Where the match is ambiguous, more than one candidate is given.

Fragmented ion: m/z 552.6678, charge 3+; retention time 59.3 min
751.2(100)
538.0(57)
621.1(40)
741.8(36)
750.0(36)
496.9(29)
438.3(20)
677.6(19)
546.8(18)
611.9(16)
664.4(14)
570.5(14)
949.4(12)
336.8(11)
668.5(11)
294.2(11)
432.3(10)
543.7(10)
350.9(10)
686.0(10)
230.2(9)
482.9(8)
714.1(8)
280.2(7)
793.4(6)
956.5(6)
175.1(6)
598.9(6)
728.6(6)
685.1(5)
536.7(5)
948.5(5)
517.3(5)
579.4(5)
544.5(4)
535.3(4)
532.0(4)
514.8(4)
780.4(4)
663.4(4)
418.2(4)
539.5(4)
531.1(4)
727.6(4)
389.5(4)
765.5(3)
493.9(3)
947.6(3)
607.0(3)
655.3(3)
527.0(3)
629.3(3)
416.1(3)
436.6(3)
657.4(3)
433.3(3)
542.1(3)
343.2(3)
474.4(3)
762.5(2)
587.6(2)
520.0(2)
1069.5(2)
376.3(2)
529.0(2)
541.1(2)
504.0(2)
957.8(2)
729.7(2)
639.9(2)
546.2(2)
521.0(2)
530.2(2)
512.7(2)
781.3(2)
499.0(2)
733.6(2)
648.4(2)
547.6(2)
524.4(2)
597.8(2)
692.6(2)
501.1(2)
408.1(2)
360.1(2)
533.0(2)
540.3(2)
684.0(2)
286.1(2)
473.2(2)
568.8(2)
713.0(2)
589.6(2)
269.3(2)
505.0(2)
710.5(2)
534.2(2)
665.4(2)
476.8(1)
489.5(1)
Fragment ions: y1+ = 175.1, b1++ = 294.2, b2++ = 350.9, y3+ = 416.1, b3++ = 432.3, b4++ = 496.9, y4+ = 517.3, y8++ = 535.3, p-H2O+++ = 546.8, b5++ = 570.5, b1+ = 587.6, b6-H2O++ = 611.9, b6++ = 621.1, y5+ = 664.4, y5+ iso1 = 665.4, b7-H2O++ = 668.5, b7++ = 677.6, b8++ = 741.8, y6+ = 793.4, y7+ = 956.5, y8+ = 1069.5
Best match: [+229.1629]-K[+229.1629]IYEFTLQR (prob. 0.99)
Modifications: a TMT 6/10/11-plex tag on the N-terminus and a TMT 6/10/11-plex tag on K1
Formula: C72[13C]8H128N16[15N]2O19
Intensity explained: 36%
Bond coverage: 8 of 8
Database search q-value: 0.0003
Protein: Unconventional myosin-Ib (MYO1B, O43795)
Protein positions: 868-876
Organism: Homo sapiens

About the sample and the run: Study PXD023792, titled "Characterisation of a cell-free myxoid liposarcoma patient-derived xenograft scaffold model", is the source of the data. Origin (species): Homo sapiens. Recorded for this sample: material: decellularised tumour scaffold; clinical group: myxoid liposarcoma. Digestion protease: trypsin. The instrument was Orbitrap Fusion, and the fragmentation method was CID. Fragment m/z values are accurate only to about 0.5.